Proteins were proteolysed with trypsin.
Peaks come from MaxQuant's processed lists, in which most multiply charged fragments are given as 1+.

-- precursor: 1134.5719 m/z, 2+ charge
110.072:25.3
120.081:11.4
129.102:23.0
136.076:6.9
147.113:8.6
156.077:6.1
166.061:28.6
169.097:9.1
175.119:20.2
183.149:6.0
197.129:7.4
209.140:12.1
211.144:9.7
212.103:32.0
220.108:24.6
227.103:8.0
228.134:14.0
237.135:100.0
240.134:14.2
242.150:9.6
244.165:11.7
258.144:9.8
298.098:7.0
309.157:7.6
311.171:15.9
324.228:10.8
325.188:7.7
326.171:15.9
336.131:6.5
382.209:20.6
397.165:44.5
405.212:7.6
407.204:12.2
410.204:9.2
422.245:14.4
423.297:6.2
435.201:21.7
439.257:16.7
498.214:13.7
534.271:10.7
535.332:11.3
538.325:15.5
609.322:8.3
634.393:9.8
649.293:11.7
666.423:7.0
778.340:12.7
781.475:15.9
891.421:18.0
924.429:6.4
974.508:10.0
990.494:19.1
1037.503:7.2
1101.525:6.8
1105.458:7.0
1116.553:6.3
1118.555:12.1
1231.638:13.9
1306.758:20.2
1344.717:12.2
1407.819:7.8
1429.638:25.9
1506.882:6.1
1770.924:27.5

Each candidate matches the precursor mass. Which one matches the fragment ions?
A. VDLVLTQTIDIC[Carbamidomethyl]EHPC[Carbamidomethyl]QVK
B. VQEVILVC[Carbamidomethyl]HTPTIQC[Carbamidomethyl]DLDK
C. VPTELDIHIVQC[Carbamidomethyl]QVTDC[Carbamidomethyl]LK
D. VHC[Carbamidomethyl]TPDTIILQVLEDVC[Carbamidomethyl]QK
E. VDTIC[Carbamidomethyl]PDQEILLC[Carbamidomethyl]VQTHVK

D, i.e. VHC[Carbamidomethyl]TPDTIILQVLEDVC[Carbamidomethyl]QK.

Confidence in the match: 99%
Labelled peaks:
m/z 110.072: imm(H)
m/z 129.102: y_1-H2O
m/z 147.113: y_1
m/z 209.140: a_2
m/z 228.134: QV internal
m/z 237.135: b_2
m/z 242.150: LQ internal
m/z 258.144: y_2-NH3
m/z 298.098: HC[Carbamidomethyl] internal
m/z 397.165: b_3
m/z 435.201: y_3
m/z 498.214: b_4
m/z 534.271: y_4
m/z 649.293: y_5
m/z 778.340: y_6
m/z 891.421: y_7
m/z 924.429: b_8
m/z 990.494: y_8
m/z 1037.503: b_9
m/z 1101.525: y_9-NH3
m/z 1118.555: y_9
m/z 1231.638: y_10
m/z 1344.717: y_11
m/z 1770.924: y_15